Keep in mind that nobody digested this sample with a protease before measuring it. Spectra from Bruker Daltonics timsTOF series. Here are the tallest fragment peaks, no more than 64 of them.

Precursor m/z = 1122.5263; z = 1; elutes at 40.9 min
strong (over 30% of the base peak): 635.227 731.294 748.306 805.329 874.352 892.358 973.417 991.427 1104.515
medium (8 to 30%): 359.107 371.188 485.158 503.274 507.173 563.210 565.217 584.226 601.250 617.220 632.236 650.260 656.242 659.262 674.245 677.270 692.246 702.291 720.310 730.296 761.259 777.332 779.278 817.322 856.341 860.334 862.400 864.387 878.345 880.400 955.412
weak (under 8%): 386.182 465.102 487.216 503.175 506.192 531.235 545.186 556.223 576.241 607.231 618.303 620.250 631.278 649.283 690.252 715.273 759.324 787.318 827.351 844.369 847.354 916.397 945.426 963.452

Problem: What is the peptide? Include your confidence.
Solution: IEFDDGAGSVL (confidence 99%)

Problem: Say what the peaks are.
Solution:
y6 503.274
int EFDD 507.173
y7 618.303
b5 620.250
a6 649.283
b6-H2O 659.262
b6 677.270
a7 720.310
b7-H2O 730.296
b7 748.306
a8 777.332
b8-H2O 787.318
b8 805.329
b9-H2O 874.352
y9 880.400
b9 892.358
b10-H2O 973.417
b10 991.427
prec-H2O 1104.515

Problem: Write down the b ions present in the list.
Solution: b5, b6, b7, b8, b9 and b10.

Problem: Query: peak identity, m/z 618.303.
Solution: The annotation at m/z 618.303 is y7, which stands for the last 7 residues (DGAGSVL), charge 1+.